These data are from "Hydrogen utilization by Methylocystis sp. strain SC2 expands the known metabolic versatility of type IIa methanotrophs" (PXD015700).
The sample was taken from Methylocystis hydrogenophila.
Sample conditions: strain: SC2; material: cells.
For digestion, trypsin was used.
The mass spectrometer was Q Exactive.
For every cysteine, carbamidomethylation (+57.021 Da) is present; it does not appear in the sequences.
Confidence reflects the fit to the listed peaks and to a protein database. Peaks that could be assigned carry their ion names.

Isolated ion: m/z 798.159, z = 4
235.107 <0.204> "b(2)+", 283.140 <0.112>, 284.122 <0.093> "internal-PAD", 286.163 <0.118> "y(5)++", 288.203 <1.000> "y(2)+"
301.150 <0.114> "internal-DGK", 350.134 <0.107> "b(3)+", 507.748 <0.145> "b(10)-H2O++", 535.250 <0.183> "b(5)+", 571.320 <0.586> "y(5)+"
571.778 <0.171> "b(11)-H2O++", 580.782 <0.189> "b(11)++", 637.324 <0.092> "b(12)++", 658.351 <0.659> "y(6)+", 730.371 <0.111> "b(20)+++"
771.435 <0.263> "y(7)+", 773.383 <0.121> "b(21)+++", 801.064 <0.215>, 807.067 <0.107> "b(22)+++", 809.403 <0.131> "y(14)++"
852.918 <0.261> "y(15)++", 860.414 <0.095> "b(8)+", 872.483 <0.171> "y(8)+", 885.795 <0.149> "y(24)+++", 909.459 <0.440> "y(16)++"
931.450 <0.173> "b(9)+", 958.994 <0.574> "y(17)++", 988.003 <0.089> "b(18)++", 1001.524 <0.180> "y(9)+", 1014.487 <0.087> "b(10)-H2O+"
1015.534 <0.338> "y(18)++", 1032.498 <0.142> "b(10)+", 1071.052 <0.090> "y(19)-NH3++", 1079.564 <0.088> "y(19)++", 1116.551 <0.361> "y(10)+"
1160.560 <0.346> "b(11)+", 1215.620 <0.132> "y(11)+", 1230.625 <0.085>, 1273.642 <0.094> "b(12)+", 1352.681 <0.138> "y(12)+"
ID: YADGKPVEATQIVLSHQHVDETLSPADIR
Confidence: firm
Other possibilities: none in contention
Formula: C139H221N39O47 | Bond coverage: 20 of 28